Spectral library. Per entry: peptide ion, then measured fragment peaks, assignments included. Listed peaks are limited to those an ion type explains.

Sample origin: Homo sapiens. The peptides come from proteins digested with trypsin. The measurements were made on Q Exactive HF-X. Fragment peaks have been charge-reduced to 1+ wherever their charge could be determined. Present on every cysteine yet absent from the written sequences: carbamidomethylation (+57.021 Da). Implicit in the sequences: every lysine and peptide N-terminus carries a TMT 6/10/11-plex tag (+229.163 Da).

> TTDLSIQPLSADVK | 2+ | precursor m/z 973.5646
101.071   1.4 imm. Q
183.149   1.6 int. PL-CO
201.123   1.7 int. LS
211.144   1.4 int. PL
230.170   63.6 whole tag
242.150   1.4 int. IQ
298.176   2.3 int. PLS
303.222   5.8 a(1)
331.218   15.1 b(1)
376.275   45.5 y(1)
404.271   1.9 a(2)
432.265   9.1 b(2)
475.344   85.9 y(2)
484.240   8.7 int. PLSAD
529.282   2.9 b(3)-H2O
547.293   100.0 b(3)
583.309   1.8 int. PLSADV
590.372   19.6 y(3)
632.383   2.5 a(4)
660.377   23.8 b(4)
661.410   7.4 y(4)
719.415   10.1 a(5)
729.399   14.8 b(5)-H2O
747.410   54.1 b(5)
832.499   10.1 a(6)
842.481   15.4 b(6)-H2O
860.493   31.5 b(6)
958.578   80.2 y(7)
988.552   56.4 b(7)
1068.631   1.9 y(8)-H2O
1069.611   15.3 y(8)-NH3
1085.605   1.6 b(8)
1086.637   12.5 y(8)
1170.689   2.3 a(9)
1198.692   1.9 b(9)
1286.743   5.2 y(10)
1399.837   11.4 y(11)
1454.770   1.4 b(12)-NH3
1471.785   14.1 b(12)
Probability: 99%

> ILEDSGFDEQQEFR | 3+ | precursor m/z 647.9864
101.071   13.7 imm. Q
102.055   12.6 imm. E
112.087   4.8 imm. R-NH3
120.081   100.0 imm. F
158.093   10.0 y(1)-NH3
175.119   41.9 y(1)
226.119   22.5 y(3)(2+)
230.170   87.2 whole tag
305.160   8.6 y(2)-NH3
315.259   11.3 a(1)
322.188   28.6 y(2)
343.254   28.5 b(1)
451.230   9.8 y(3)
456.339   23.2 b(2)
562.263   4.8 y(4)-NH3
579.289   13.0 y(4)
585.382   19.1 b(3)
690.322   5.0 y(5)-NH3
700.409   30.8 b(4)
707.348   13.0 y(5)
787.441   14.4 b(5)
818.381   4.7 y(6)-H2O
826.451   8.9 b(6)-H2O
836.391   14.3 y(6)
844.463   32.7 b(6)
951.419   20.2 y(7)
1106.557   6.7 b(8)
Probability: 99%

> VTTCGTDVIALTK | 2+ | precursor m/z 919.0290
230.170   73.8 whole tag
301.243   16.9 a(1)
329.238   23.0 b(1)
376.275   54.8 y(1)
402.290   2.1 a(2)
430.286   10.7 b(2)
477.323   17.4 y(2)
503.339   2.3 a(3)
531.335   4.9 b(3)
590.407   13.1 y(3)
661.445   18.9 y(4)
663.369   3.5 a(4)
691.366   4.2 b(4)
748.386   3.2 b(5)
774.529   8.7 y(5)
849.436   1.9 b(6)
873.597   10.5 y(6)
964.461   29.8 b(7)
988.622   2.9 y(7)
1063.530   12.5 b(8)
1146.691   2.9 y(9)
1176.614   12.8 b(9)
1247.649   12.0 b(10)
1306.720   3.2 y(10)
1360.730   4.8 b(11)
1407.765   3.1 y(11)
1508.816   8.1 y(12)
1837.054   100.0 parent
Probability: 99%